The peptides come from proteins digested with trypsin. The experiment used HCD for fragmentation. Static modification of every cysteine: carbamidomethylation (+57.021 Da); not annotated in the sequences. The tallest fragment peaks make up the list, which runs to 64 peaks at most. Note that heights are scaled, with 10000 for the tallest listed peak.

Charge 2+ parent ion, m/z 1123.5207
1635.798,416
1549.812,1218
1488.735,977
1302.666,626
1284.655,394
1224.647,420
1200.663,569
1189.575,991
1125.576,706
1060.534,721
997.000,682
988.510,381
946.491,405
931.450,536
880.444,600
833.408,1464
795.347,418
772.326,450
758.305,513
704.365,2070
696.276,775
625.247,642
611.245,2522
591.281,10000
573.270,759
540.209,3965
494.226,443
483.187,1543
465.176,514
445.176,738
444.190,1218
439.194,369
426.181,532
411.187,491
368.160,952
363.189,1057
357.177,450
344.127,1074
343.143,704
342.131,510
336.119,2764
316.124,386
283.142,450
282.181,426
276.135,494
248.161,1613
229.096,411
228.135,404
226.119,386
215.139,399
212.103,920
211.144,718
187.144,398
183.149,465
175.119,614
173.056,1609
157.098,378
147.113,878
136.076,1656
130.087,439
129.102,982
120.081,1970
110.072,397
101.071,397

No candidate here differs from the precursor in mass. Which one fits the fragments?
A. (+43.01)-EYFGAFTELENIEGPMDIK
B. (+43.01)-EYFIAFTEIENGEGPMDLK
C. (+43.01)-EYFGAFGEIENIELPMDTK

C, that is, (+43.01)-EYFGAFGEIENIELPMDTK. Matching the b and y ions to the spectrum gives 10 for A, 4 for B and 18 for C.

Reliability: very high
Ions assigned: 591.281 y5+ | 540.209 b4+ | 336.119 b2+ | 611.245 b5+ | 704.365 y6+ | 120.081 Imm-F | 136.076 Imm-Y | 248.161 y2+ | 173.056 b1+ | 483.187 b3+ | 833.408 y7+ | 344.127 int(PMD) | 363.189 y3+ | 1189.575 y10+ | 129.102 y1-H2O+ | 1488.735 y13+ | 368.160 int(YFG) | 147.113 y1+ | 573.270 y5-H2O+ | 445.176 int(PMDT) | 1060.534 y9+ | 211.144 int(LP) | 1302.666 y11+ | 465.176 b3-H2O+ | 276.135 int(FGA) | 183.149 int(LP-CO) | 357.177 int(IEN) | 494.226 y4+ | 130.087 y1-NH3+ | 1635.798 y14+ | 946.491 y8+ | 228.135 int(NI) | 1284.655 y11-H2O+ | 439.194 int(YFGA)